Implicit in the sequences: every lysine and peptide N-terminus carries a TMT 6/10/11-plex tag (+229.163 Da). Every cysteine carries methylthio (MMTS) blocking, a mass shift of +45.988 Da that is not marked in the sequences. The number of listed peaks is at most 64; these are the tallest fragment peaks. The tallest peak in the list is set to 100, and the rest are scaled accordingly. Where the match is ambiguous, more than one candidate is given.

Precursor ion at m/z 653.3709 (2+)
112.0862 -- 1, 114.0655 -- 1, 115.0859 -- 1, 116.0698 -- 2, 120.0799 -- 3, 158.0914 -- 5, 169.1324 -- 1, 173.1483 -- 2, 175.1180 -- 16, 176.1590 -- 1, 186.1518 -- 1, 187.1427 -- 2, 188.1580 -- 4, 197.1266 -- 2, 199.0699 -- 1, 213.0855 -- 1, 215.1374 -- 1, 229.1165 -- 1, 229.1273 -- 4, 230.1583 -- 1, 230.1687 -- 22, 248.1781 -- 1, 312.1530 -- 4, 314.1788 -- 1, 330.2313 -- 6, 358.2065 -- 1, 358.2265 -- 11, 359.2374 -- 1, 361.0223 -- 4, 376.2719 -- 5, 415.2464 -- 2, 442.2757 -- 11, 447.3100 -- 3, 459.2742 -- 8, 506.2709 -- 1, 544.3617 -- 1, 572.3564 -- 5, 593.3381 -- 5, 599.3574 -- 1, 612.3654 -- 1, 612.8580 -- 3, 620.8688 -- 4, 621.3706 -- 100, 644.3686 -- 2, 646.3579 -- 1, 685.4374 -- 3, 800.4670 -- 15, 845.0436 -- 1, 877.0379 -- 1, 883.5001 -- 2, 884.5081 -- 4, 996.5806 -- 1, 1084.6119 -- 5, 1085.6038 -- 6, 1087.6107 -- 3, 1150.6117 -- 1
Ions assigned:
112.09	Imm-R-NH3
158.09	y1-NH3
175.12	y1
229.13	y2-NH3
230.17	tag ion
330.23	a1
358.23	b1
359.24	y3
442.28	y4-CH4SO
459.27	b2
506.27	y4
544.36	a3
572.36	b3
621.37	parent-CH4SO++
644.37	parent-H2O++
685.44	b4
800.47	b5
883.50	b6-CH4SO
884.51	y8-CH4SO
996.58	b7-CH4SO
Match: QTLLDM[Oxidation]IAR
Est. probability: 0.99
PTMs: oxidation on M6
Theoretical neutral mass: 1304.7325 Da
Measured neutral mass: 1304.727 Da
Residues the ladder does not order: I7-A8

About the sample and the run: The study covers Mus musculus and Rattus norvegicus. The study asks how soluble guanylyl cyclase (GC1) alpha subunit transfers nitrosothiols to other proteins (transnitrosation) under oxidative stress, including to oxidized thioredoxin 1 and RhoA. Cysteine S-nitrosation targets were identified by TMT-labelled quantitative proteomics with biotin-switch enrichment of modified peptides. Protein cleavage by trypsin. Spectrometer: Q Exactive HF.